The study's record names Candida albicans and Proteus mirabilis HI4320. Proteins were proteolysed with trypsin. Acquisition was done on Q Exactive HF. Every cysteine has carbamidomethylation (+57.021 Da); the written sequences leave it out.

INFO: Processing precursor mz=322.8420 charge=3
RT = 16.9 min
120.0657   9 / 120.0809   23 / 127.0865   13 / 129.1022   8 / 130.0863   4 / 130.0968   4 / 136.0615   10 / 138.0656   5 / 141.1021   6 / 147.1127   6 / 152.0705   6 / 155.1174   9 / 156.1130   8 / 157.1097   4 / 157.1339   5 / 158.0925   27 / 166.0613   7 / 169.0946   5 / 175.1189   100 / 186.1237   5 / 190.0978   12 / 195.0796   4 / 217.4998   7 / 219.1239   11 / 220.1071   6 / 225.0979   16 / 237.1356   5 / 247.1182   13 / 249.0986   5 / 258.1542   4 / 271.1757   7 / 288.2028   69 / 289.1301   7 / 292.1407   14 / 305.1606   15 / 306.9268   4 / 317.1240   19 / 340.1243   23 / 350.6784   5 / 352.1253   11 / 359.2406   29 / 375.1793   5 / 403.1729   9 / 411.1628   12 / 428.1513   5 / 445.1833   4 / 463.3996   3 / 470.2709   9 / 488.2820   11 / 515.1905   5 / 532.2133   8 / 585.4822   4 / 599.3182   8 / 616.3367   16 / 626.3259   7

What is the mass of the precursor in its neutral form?
Using (m/z − 1.00728) × 3, the mass is 965.504 Da.

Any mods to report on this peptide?
Nope.

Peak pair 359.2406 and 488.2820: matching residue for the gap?
Taking the difference yields 129.0414, in agreement with glutamate (E), residue mass 129.0426.

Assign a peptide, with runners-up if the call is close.
NVHQEALR (firm)

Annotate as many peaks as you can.
y1 = 175.1189 | y2 = 288.2028 | y3 = 359.2406 | y4 = 488.2820 | y5 = 616.3367 | y1-H2O = 157.1097 | y1-NH3 = 158.0925 | y2-NH3 = 271.1757 | y4-H2O = 470.2709 | y5-NH3 = 599.3182 | a2 = 186.1237 | internal VH = 237.1356

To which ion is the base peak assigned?
Identity of m/z 175.1189: y1 - the last residue (R), charge 1+.

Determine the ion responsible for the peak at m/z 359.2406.
That's y3 at m/z 359.2406, in other words the last 3 residues (ALR), charge 1+.

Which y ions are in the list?
y1, y2, y3, y4 and y5.